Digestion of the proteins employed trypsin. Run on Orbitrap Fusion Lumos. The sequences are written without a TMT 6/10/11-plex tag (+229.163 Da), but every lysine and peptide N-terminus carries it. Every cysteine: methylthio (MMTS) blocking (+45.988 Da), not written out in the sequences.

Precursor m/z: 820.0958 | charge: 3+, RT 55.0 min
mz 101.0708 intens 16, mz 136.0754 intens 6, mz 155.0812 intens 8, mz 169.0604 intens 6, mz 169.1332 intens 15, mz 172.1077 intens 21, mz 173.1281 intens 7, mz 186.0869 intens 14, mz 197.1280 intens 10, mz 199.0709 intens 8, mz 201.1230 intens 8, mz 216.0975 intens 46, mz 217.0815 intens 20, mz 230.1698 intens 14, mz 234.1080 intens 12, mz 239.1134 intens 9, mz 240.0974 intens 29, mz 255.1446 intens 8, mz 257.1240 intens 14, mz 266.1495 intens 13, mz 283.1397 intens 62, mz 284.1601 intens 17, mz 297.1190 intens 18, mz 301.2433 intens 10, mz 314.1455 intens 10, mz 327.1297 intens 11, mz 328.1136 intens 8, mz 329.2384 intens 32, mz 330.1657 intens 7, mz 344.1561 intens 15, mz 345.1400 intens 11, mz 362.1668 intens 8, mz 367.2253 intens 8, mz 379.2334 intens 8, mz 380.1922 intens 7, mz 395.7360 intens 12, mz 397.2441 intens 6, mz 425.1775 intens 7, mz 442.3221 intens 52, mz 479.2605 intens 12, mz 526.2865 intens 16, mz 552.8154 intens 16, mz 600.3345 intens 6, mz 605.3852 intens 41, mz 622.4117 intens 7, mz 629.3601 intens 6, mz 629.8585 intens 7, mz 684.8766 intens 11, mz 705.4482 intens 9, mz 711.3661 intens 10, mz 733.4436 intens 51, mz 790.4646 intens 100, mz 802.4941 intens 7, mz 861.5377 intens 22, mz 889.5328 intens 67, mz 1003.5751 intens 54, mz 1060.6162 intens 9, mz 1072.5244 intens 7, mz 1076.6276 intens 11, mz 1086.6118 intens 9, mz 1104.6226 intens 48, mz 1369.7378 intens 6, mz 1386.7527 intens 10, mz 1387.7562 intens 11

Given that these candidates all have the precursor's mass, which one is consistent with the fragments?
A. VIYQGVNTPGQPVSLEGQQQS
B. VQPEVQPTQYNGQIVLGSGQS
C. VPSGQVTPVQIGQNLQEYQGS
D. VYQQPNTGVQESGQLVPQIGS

Answer: A

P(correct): 99%
Explained peaks: Q immonium at 101.0708; Y immonium at 136.0754; int PG at 155.0812; int PV-CO at 169.1332; int SL-CO at 173.1281; int QG at 186.0869; int PV at 197.1280; int SL at 201.1230; y2-H2O at 216.0975; y2-NH3 at 217.0815; whole tag at 230.1698; y2 at 234.1080; int QQ at 257.1240; int PVS-H2O at 266.1495; int PGQ at 283.1397; int PVS at 284.1601; a1 at 301.2433; int GQQ at 314.1455; b1 at 329.2384; int SLE at 330.1657; y3-H2O at 344.1561; y3-NH3 at 345.1400; y3 at 362.1668; int PGQP at 380.1922; int PVSL at 397.2441; b2 at 442.3221; int PGQPV at 479.2605; int PVSLE at 526.2865; b3 at 605.3852; a4 at 705.4482; b4 at 733.4436; b5 at 790.4646; a6 at 861.5377; b6 at 889.5328; b7 at 1003.5751; y10 at 1072.5244; a8 at 1076.6276; b8-H2O at 1086.6118; b8 at 1104.6226; b11-NH3 at 1369.7378; b11 at 1386.7527; b11 isotope at 1387.7562